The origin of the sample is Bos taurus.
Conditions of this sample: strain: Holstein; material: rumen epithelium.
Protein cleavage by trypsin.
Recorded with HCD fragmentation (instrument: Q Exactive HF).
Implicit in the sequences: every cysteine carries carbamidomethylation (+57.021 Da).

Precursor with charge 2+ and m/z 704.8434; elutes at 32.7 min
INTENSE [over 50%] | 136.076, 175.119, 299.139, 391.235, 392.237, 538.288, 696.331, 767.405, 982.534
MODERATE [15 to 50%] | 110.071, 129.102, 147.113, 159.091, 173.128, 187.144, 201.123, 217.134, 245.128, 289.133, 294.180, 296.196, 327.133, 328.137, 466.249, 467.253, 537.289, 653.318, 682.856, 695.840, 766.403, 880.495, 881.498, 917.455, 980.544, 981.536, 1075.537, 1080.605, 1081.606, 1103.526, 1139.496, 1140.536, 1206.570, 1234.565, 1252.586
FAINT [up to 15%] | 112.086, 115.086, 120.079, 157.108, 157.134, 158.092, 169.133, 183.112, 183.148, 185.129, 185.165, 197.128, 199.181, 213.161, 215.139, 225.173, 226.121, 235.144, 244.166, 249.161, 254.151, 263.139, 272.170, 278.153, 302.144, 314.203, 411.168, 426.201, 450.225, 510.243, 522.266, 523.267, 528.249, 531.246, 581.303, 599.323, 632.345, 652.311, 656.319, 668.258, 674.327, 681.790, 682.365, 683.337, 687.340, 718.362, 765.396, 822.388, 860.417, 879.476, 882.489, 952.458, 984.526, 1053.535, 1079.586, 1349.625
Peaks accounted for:
mz,ion
112.09,Imm-R-NH3
157.11,y1-H2O
158.09,y1-NH3
159.09,Imm-W
175.12,y1
289.13,y2-NH3
450.23,b8-H2O++
531.25,y4-H2O
695.84,prec-H2O++
696.33,prec-NH3++
822.39,y6
860.42,b7
917.46,b8
1075.54,a9
1103.53,b9
1139.50,y9
1206.57,a10
1234.57,b10
1252.59,y10
Top candidate: RLTSECLGWMR
ID confidence: confident
Could also be: none in contention
Elemental formula: C59H97N19O17S2 | Calculated monoisotopic mass: 1407.6751 Da | Matched intensity: 21% | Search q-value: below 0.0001 | Protein match: Desmoplakin (DSP, E1BKT9) | Location: 196-206 | Observed mass: 1407.672 Da | Order taken from the database: T3-E5, C6-L7